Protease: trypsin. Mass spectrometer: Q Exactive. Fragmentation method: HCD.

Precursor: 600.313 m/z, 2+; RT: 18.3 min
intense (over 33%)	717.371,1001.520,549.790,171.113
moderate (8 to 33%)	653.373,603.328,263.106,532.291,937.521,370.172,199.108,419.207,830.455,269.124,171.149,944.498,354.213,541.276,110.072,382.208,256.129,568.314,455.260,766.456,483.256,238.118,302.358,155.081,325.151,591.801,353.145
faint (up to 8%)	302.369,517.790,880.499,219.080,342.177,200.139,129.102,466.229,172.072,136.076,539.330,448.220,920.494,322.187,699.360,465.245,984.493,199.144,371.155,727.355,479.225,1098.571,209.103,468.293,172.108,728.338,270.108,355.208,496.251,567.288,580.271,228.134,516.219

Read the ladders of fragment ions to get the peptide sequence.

The precursor at m/z 600.313 with charge 2+ has a neutral mass of 1198.611 Da.

y ions in order from the C-terminus, measured from water plus a proton (19.018):
y2 263.106: +244.088 = a gap (could be D + E, or M(+15.99) + P, in either order)
y3 419.207: +156.101 = R
y4 532.291: +113.084 = L/I
y5 603.328: +71.037 = A
y6 717.371: +114.043 = N
y7 830.455: +113.084 = L/I
y8 944.498: +114.043 = N
y9 1001.520: +57.022 = G
y10 1098.571: +97.051 = P
Mass difference, last y ion to MH+: 101.05 = T

Series: b; read from: N-terminus; start: a proton (1.007):
b2 199.108: +198.101 = a gap (could be P + T, in either order)
b3 256.129: +57.021 = G
b4 370.172: +114.043 = N
b5 483.256: +113.084 = L/I
b? 937.521: +454.265 = an open gap
Gap from the last b ion to MH+ - H2O: 244.09 = a gap (could be D + E, or M(+15.99) + P, in either order)

These singly charged ions give only part of the sequence: TPGNLNALR<gap 244.088>. Leu and Ile weigh the same, so both are written L.

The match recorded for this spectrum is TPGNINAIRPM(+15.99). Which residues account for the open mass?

Gap 244.088 -> PM(+15.99) (244.088)
Calculated mass 1198.613 Da; observed 1198.611 Da.

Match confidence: confident, 99%
Interpreted peaks:
mz,ion
263.106,y(2)+
419.207,y(3)+
532.291,y(4)+
603.328,y(5)+
717.371,y(6)+
830.455,y(7)+
944.498,y(8)+
1001.520,y(9)+
1098.571,y(10)+
549.790,y(10)++
199.108,b(2)+
256.129,b(3)+
370.172,b(4)+
483.256,b(5)+
937.521,b(9)+
517.790,b(10)++
355.208,y(3)-CH4SO+
468.293,y(4)-CH4SO+
539.330,y(5)-CH4SO+
653.373,y(6)-CH4SO+
766.456,y(7)-CH4SO+
880.499,y(8)-CH4SO+
984.493,y(9)-NH3+
541.276,y(10)-NH3++
238.118,b(3)-H2O+
353.145,b(4)-NH3+
465.245,b(5)-H2O+
466.229,b(5)-NH3+
580.271,b(6)-NH3+
920.494,b(9)-NH3+
171.113,a(2)+
228.134,a(3)+
342.177,a(4)+
455.260,a(5)+
568.314,p-CH4SO++
591.801,p-NH3++
155.081,internal PG
172.072,internal GN
269.124,internal PGN
382.208,internal PGNI
496.251,internal PGNIN
567.288,internal PGNINA